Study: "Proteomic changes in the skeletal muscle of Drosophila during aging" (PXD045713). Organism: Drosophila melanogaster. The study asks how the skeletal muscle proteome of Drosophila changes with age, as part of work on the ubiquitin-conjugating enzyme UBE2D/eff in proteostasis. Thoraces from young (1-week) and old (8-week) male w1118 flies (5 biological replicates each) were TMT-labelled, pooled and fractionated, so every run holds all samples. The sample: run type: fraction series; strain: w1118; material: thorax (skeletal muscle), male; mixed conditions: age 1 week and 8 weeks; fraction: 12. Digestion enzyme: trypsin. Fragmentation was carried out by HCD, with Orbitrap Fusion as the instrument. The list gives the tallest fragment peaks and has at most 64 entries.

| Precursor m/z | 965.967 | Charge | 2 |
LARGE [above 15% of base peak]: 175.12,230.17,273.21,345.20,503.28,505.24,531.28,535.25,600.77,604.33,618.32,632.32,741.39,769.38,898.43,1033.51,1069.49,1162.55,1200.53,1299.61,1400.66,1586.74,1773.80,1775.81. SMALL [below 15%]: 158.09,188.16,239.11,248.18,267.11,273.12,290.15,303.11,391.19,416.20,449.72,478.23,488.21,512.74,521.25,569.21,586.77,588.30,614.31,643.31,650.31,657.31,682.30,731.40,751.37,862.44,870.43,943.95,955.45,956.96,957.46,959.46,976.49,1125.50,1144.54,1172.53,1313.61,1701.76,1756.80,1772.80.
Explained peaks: 345.20 = b1, 535.25 = b7^2, 175.12 = y1, 1033.51 = y9, 632.32 = b3, 531.28 = b2, 600.77 = b8^2, 230.17 = cleaved tag, 1299.61 = y11, 1162.55 = y10, 503.28 = a2, 1586.74 = y13, 769.38 = b4, 898.43 = b5, 1069.49 = b7, 1400.66 = y12, 741.39 = a4, 1200.53 = b8, 618.32 = y5, 604.33 = a3, 505.24 = y4, 957.46 = parent-NH3^2, 488.21 = y4-NH3, 614.31 = b3-H2O, 731.40 = y6, 956.96 = parent-H2O^2, 657.31 = b9^2, 1313.61 = b9, 862.44 = y7, 870.43 = a5, 391.19 = y3, 1172.53 = a8, 976.49 = y8, 158.09 = y1-NH3, 239.11 = internal TH, 267.11 = internal HE, 273.12 = y2-NH3, 1756.80 = b13, 290.15 = y2, 1144.54 = y10-H2O, 959.46 = y8-NH3, 303.11 = internal GNM, 751.37 = b4-H2O, 955.45 = b6, 650.31 = y11^2, 416.20 = internal GNMI
Match: [+229.1629]-DWTHEGNMIINTDR
Conf.: very strong
Other candidates: none
Chemical formula: C79[13C]4H128N23[15N]O27S
Theoretical neutral mass: 1929.9206 Da
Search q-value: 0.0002
Observed mass: 1929.919 Da